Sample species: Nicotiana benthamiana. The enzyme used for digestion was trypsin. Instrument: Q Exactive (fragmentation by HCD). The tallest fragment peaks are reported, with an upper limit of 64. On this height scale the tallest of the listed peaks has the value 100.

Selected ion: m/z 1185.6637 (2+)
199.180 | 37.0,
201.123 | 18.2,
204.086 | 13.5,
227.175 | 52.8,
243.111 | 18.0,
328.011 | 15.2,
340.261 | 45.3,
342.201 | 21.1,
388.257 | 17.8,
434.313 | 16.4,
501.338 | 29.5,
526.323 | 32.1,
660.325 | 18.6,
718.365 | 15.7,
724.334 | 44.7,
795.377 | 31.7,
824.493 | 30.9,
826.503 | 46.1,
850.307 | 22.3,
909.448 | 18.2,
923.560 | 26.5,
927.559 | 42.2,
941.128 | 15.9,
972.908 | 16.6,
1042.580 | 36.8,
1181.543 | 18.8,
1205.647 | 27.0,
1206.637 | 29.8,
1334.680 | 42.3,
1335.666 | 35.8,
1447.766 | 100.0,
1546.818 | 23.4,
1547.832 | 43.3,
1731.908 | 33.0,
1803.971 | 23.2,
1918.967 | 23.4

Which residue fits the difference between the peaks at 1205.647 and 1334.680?
Difference 129.033, in line with glutamate (E) (residue mass 129.043).

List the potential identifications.
ILLLDAGQVLEYDTPEVLLQK - 99%

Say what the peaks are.
388.257 = y3; 501.338 = y4; 826.503 = y7; 927.559 = y8; 1042.580 = y9; 1205.647 = y10; 1334.680 = y11; 1447.766 = y12; 1546.818 = y13; 1731.908 = y15; 227.175 = b2; 340.261 = b3; 824.493 = b8; 923.560 = b9; 199.180 = a2; 342.201 = int. LLD; 1547.832 = y13 13C

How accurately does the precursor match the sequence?
The theoretical m/z is 1185.6620, which gives an error of +1.5 ppm.

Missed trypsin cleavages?
No missed cleavages.

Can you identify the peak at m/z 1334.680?
At m/z 1334.680 the ion is y11, which denotes the last 11 residues (EYDTPEVLLQK), charge 1+.

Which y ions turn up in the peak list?
y3, y4, y7, y8, y9, y10, y11, y12, y13 and y15.